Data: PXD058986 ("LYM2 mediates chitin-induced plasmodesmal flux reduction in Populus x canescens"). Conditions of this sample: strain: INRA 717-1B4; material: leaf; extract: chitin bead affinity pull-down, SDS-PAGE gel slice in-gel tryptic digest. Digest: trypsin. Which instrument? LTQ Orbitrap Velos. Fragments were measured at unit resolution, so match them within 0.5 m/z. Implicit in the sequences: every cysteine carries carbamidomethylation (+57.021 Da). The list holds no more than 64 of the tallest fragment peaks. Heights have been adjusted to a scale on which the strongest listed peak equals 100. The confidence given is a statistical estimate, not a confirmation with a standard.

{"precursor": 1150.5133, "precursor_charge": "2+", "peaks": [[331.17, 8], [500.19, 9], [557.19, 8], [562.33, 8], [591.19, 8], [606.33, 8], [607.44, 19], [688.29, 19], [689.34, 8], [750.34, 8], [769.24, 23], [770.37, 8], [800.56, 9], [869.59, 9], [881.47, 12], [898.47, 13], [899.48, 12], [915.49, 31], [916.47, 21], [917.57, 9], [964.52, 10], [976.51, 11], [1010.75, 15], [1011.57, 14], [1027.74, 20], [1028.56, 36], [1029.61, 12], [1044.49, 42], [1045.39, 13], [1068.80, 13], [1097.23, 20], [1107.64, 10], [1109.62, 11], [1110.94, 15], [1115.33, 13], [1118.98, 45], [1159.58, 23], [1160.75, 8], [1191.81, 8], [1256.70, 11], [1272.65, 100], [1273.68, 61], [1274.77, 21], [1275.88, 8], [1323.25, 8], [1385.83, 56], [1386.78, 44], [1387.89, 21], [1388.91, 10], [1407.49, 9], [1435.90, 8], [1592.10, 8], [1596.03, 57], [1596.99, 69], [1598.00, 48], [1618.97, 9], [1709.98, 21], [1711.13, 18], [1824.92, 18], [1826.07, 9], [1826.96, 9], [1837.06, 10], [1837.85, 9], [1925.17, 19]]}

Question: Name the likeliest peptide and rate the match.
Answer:
1. M(ox)DNVDNPIIIDQFYCDSPK - 0.99

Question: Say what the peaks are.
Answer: y3+ +SPK (331.17), y5+ +CD (606.33), y7+ +FY (916.47), y8+ +Q (1044.49), y9+ +D (1159.58), y10+ +I (1272.65), y11+ +I (1385.83), y12++ +I (750.34), y13+ +P (1596.03), y14+ +N (1709.98), y15+ +D (1824.92), b5+ (591.19), b8+ +NPI (915.49), b9+ +I (1028.56), b11+ +ID (1256.70), b6-NH3+ (688.29), b8-NH3+ or y7-H2O+ (898.47), b6-NH3+ isotope (689.34), y7+ isotope (917.57), b9+ isotope (1029.61), y8+ isotope (1045.39), y9+ isotope (1160.75), y10+ isotope (1273.68), y11+ isotope (1386.78), y13+ isotope (1596.99), y14+ isotope (1711.13), y15+ isotope (1826.07)

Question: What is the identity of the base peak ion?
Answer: mz=1272.65; ion=y10+; description=the last 10 residues (IDQFYCDSPK), charge 1+